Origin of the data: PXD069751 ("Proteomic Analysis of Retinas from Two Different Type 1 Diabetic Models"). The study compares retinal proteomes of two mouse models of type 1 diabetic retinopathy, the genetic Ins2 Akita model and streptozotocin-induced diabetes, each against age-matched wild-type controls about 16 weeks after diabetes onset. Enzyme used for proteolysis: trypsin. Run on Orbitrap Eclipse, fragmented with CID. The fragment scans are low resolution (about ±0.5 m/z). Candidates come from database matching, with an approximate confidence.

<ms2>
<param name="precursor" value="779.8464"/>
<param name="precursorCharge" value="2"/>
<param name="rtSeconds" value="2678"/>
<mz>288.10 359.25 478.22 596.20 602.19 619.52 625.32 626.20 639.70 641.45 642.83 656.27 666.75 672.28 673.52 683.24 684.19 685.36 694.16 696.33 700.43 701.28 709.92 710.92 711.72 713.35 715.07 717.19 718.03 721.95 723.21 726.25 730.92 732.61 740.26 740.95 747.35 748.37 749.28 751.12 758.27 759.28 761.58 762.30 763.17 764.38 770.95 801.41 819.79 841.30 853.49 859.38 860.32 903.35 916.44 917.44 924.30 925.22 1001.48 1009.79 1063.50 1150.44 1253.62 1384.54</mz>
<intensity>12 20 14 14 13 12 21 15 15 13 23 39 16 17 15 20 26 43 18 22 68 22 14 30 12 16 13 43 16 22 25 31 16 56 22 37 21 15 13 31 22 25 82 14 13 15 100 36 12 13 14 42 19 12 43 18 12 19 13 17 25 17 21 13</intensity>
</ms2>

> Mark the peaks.
- 359.25: y3 +AIR
- 700.43: y6 +PDE
- 801.41: y7 +T
- 916.44: y8 +D
- 1063.50: y9 +F
- 1150.44: y10 +S
- 1253.62: y11 +C
- 758.27: b7
- 859.38: b8 +T
- 1384.54: b13
- 288.10: b3-H2O
- 478.22: b5-H2O
- 625.32: b6-H2O
- 740.26: b7-H2O
- 841.30: b8-H2O
- 770.95: prec-H2O 2+
- 701.28: y6 isotope
- 860.32: b8 isotope
- 917.44: y8 isotope

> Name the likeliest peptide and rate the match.
GTFCSFDTPDEAIR
Reliability: near certain